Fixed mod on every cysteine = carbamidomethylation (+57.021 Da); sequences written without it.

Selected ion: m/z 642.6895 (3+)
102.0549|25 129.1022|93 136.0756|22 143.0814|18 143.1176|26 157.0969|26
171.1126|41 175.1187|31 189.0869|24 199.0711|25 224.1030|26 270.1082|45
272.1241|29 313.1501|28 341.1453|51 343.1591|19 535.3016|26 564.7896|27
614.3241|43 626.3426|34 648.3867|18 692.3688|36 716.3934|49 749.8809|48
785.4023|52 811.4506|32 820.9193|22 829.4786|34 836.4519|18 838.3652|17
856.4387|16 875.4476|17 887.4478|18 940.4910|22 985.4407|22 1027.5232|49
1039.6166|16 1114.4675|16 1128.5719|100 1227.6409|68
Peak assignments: [(716.3934, "y7"), (829.4786, "y8"), (1039.6166, "y10"), (157.0969, "b2"), (887.4478, "b9"), (129.1022, "a2"), (102.0549, "E immonium")]
Best candidate: GVVTDTKGEPIIGANVVEK
Match probability: 60%
Measured neutral mass: 1925.047 Da

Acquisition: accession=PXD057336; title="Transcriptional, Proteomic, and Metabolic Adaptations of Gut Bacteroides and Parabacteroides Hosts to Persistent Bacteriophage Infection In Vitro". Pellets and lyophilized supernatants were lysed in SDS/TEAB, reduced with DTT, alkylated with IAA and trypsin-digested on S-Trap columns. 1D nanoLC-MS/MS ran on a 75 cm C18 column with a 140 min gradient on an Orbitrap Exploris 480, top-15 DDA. Digestion protease: trypsin. Fragment spectra were generated by HCD and measured on Orbitrap Exploris 480.